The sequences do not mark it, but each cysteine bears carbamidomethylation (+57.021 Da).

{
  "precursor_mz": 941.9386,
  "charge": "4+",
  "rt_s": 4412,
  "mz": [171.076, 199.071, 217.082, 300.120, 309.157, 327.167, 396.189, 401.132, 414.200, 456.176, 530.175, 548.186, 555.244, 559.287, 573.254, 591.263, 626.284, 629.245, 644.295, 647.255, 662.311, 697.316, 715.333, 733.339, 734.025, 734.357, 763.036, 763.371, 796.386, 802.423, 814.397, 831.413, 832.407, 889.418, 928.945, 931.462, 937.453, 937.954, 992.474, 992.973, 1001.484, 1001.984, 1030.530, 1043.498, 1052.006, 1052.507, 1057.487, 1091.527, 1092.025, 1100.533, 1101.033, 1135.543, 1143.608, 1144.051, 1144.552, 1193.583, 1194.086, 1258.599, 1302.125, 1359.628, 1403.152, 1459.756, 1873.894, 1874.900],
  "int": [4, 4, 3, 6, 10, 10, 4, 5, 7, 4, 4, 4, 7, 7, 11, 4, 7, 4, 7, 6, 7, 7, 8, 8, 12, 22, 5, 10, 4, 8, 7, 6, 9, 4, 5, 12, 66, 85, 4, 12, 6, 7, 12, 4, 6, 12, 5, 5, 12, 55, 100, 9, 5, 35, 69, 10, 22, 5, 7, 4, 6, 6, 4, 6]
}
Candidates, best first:
1) STESSVAAVESDSEVSPTQPDSDSTQIVESRPWEK | 99%
Modified residues: none; Precursor mass error: +1.8 ppm; Precursor neutral mass: 3763.725 Da; Stretches of unproven order: S1-V6, E10-E14, P20-D21, S22-D23, S24-Q26, S30-R31, P32-K35
Peaks accounted for: 559.29 y4, 802.42 y6, 931.46 y7, 1030.53 y8, 1143.61 y9, 1459.76 y12, 831.41 y14^2, 1873.89 y16, 937.45 y16^2, 1001.48 y17^2, 1052.01 y18^2, 1100.53 y19^2, 734.03 y19^3, 1144.05 y20^2, 763.04 y20^3, 1193.58 y21^2, 591.26 b6, 733.34 b8, 832.41 b9, 928.95 y16-NH3^2, 992.47 y17-H2O^2, 992.97 y17-NH3^2, 1043.50 y18-NH3^2, 1091.53 y19-H2O^2, 1092.03 y19-NH3^2, 1135.54 y20-NH3^2, 171.08 b2-H2O, 300.12 b3-H2O, 573.25 b6-H2O, 644.30 b7-H2O, 715.33 b8-H2O, 814.40 b9-H2O, 199.07 internal ES-H2O, 217.08 internal ES, 309.16 internal PTQ-H2O, 327.17 internal PTQ, 414.20 internal SPTQ, 626.28 internal PTQPDS, 734.36 y19^3+i, 763.37 y20^3+i, 937.95 y16^2+i, 1001.98 y17^2+i, 1052.51 y18^2+i, 1101.03 y19^2+i, 1144.55 y20^2+i, 1194.09 y21^2+i, 1874.90 y16+i

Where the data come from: The sample comes from Lathyrus oleraceus. Sample details: material: chloroplast membrane fraction; extract: sucrose gradient membrane fraction, in-gel tryptic digest. The enzyme used for digestion was trypsin. Instrument used: Orbitrap Eclipse.